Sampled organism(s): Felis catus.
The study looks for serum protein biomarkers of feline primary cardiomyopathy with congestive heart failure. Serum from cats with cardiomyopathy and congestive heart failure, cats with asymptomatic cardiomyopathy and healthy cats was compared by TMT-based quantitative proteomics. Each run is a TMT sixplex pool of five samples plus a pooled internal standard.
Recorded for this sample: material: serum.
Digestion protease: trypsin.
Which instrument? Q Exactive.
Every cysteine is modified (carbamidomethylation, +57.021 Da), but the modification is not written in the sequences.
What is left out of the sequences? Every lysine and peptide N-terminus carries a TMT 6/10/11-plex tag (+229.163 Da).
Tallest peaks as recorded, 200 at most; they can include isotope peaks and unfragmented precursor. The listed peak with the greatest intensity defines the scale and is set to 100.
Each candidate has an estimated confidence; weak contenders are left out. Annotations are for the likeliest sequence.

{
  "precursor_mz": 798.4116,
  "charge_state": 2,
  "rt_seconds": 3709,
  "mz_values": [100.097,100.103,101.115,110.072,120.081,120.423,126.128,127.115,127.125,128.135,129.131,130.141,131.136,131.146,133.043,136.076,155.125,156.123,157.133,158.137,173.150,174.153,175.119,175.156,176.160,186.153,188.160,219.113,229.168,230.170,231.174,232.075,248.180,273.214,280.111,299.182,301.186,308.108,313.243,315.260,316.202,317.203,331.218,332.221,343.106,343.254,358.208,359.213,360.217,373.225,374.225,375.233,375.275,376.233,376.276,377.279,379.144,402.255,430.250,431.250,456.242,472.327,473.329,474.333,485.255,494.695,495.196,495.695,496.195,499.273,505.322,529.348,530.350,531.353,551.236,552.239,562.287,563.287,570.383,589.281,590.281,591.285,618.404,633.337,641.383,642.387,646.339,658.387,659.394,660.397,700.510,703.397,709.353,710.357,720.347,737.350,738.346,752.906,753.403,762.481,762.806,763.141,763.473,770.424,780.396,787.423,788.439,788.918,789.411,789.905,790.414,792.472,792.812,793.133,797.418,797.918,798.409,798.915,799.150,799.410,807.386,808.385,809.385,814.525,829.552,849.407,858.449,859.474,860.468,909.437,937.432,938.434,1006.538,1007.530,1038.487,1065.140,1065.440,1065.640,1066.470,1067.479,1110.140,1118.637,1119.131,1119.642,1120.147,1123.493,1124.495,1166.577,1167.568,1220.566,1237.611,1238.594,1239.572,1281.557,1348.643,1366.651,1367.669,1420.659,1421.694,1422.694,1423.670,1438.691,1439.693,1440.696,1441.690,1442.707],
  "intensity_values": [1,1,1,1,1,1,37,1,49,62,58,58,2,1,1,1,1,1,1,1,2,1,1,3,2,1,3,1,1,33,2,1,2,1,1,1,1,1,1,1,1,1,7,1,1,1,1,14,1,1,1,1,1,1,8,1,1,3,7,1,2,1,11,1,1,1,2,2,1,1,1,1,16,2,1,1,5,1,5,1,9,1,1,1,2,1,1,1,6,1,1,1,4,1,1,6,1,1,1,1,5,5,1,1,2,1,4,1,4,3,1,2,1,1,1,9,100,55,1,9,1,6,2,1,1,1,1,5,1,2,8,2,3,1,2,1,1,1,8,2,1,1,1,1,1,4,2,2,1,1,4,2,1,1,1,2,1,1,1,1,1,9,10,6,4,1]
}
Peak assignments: 376.276 -> y1 +K; 473.329 -> y2 +P; 530.350 -> y3 +G; 659.394 -> y4 +E; 788.439 -> y5 +E; 859.474 -> y6 +A; 1006.538 -> y7 +F; 1166.577 -> y8 +C; 1237.611 -> y9 +A; 359.213 -> b1 +E; 430.250 -> b2 +A; 590.281 -> b3 +C; 737.350 -> b4 +F; 808.385 -> b5 +A; 937.432 -> b6 +E; 1066.470 -> b7 +E; 1123.493 -> b8 +G; 641.383 -> y4-H2O; 770.424 -> y5-H2O; 331.218 -> a1; 402.255 -> a2; 562.287 -> a3; 709.353 -> a4; 780.396 -> a5; 909.437 -> a6; 789.411 -> precursor-H2O^2; 798.409 -> precursor^2; 219.113 -> internal FA; 232.075 -> internal AC; 280.111 -> internal CF-CO; 308.108 -> internal CF; 379.144 -> internal ACF; 120.081 -> imm(F); 133.043 -> imm(C(cam)); 230.170 -> cleaved tag; 126.128 -> tag reporter; 127.125 -> tag reporter; 128.135 -> tag reporter; 129.131 -> tag reporter; 130.141 -> tag reporter; 131.136 -> tag reporter; 131.146 -> tag reporter; 231.174 -> cleaved tag isotope; 332.221 -> a1 isotope; 360.217 -> b1 isotope; 377.279 -> y1 isotope; 431.250 -> b2 isotope; 474.333 -> y2 isotope; 531.353 -> y3 isotope; 563.287 -> a3 isotope; 591.285 -> b3 isotope; 642.387 -> y4-H2O isotope; 660.397 -> y4 isotope; 710.357 -> a4 isotope; 798.915 -> precursor^2 isotope; 799.410 -> precursor^2 2nd isotope; 809.385 -> b5 isotope; 938.434 -> b6 isotope; 1067.479 -> b7 isotope; 1124.495 -> b8 isotope
First choice: EACFAEEGPK
Reliability: 0.99
Modifications: only the fixed ones
Chemical formula: C64[13C]8H112N14[15N]2O22S
Calculated mass: 1594.8067 Da
Precursor mass error: +1.2 ppm
Explained intensity: 82%
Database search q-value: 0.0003
Neutral mass: 1594.809 Da
Order not shown by the fragments: none